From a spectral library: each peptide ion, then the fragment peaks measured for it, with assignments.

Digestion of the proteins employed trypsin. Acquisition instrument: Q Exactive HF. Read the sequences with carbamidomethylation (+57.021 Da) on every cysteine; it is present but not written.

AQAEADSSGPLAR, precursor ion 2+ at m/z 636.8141
- (101.071, 13) imm. Q
- (102.055, 12) imm. E
- (112.087, 11) imm. R-NH3
- (115.087, 10)
- (120.081, 22)
- (129.102, 100)
- (130.086, 34)
- (136.076, 64)
- (147.113, 44)
- (155.081, 11) int(GP)
- (157.097, 11)
- (158.092, 15) y1-NH3
- (166.049, 9)
- (171.113, 10)
- (172.107, 9) a2
- (173.092, 13) int(AE-CO)
- (173.128, 9)
- (175.120, 99) y1
- (183.076, 46) b2-NH3
- (185.092, 12)
- (187.108, 10)
- (187.144, 9)
- (199.180, 16)
- (200.103, 98) b2
- (201.086, 18) int(AE)
- (201.123, 10)
- (203.102, 16)
- (215.139, 8)
- (226.118, 14)
- (244.130, 12)
- (246.156, 8) y2
- (260.197, 10)
- (262.138, 15)
- (271.139, 30) b3
- (297.155, 15)
- (305.160, 22)
- (315.165, 8)
- (377.166, 16)
- (463.229, 10)
- (513.318, 16) y5
- (524.233, 9)
- (535.272, 10)
- (579.291, 9)
- (579.794, 10)
- (592.291, 10) y12-H2O²⁺
- (600.352, 17) y6
- (601.305, 9)
- (614.836, 13)
- (615.345, 10)
- (618.338, 18)
- (619.323, 34)
- (620.318, 9)
- (627.308, 14)
- (627.818, 17)
- (687.378, 59) y7
- (790.448, 12)
- (802.406, 49) y8
- (873.441, 63) y9
- (905.468, 28)
- (954.489, 9)
- (1002.485, 37) y10
- (1044.446, 8)
- (1068.529, 15)
- (1073.521, 93) y11
Confidence in the match: high